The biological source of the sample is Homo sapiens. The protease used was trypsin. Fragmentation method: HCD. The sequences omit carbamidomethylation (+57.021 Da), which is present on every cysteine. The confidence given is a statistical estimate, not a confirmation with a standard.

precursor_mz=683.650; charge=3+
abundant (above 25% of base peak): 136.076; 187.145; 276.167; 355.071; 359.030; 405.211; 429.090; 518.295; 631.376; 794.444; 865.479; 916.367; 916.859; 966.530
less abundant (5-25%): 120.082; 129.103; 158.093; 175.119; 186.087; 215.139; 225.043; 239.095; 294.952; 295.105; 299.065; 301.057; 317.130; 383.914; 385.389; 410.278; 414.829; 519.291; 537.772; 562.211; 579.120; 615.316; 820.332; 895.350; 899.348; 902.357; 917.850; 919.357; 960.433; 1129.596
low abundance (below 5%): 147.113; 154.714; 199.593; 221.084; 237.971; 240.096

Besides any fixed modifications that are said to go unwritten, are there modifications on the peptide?
Negative.

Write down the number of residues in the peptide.
17 residues.

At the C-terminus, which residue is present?
Residue: arginine (R).

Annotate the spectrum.
175.119 is y1 +R, 276.167 is y2 +T, 405.211 is y3 +E, 518.295 is y4 +I, 631.376 is y5 +L, 794.444 is y6 +Y, 865.479 is y7 +A, 966.530 is y8 +T, 1129.596 is y9 +Y, 186.087 is b2 +NA, 317.130 is b3 +M, 562.211 is b5 +NM, 902.357 is b8-18, 158.093 is a2, 136.076 is imm(Y)

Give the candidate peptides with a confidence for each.
NAMNMQETYTAYLIETR
Certainty: 90%
Next best: none close